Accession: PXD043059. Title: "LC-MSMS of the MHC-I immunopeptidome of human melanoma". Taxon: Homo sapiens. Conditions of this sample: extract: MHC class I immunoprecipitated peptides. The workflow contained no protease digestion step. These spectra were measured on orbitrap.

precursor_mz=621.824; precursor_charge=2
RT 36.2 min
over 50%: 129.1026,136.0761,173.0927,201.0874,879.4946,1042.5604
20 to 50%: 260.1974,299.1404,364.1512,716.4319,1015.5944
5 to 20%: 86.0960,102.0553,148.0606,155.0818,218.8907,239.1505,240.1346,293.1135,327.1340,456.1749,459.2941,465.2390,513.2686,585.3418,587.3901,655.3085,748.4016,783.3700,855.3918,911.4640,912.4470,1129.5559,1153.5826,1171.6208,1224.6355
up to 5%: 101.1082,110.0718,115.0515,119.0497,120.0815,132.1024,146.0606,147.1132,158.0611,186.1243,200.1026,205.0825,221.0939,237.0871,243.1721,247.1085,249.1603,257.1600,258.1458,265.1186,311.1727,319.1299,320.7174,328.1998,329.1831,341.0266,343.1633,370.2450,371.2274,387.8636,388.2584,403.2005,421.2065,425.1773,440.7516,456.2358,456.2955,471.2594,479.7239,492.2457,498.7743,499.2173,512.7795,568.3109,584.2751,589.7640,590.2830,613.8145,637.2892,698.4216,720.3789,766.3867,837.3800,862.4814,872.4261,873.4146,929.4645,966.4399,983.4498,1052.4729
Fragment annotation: y(1) at 132.10, y(2) at 260.20, y(3) at 388.26, y(4) at 459.29, y(5) at 587.39, y(6) at 716.43, y(7) at 879.49, y(8) at 1042.56, b(2) at 201.09, b(3) at 364.15, b(7) at 855.39, b(8) at 983.45, y(2)-NH3 at 243.17, y(3)-H2O at 370.25, y(3)-NH3 at 371.23, y(6)-H2O at 698.42, y(8)-H2O++ at 512.78, y(8)-NH3++ at 513.27, y(9)-H2O at 1153.58, b(7)-H2O at 837.38, a(2) at 173.09, internal AQ at 200.10, internal EK-H2O at 240.13, internal QK at 257.16, internal EK at 258.15, internal EY-CO at 265.12, internal EY at 293.11, internal YY-CO at 299.14, internal EKA-H2O at 311.17, internal YY at 327.13, internal KAQ at 328.20, internal EKA at 329.18, internal YEK-H2O at 403.20, internal YEK at 421.21, internal EYY at 456.17, internal KAQK at 456.30, internal YEKA at 492.25, internal YYEK at 584.28, imm L/I at 86.10, imm K at 101.11, imm E at 102.06, imm Y at 136.08
Rank 1: AEYYEKAQKI
Certainty: 99%
Elemental formula: C57H87N13O18 | Calculated monoisotopic mass: 1241.6292 Da | Share of listed intensity explained: 67% | Cleavages seen: 8 of 9 | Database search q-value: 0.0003 | Source protein: Interferon-induced protein with tetratricopeptide repeats 5 (IFIT5, Q13325) | Measured neutral mass: 1241.633 Da | Residues whose order the peaks leave open: A1-E2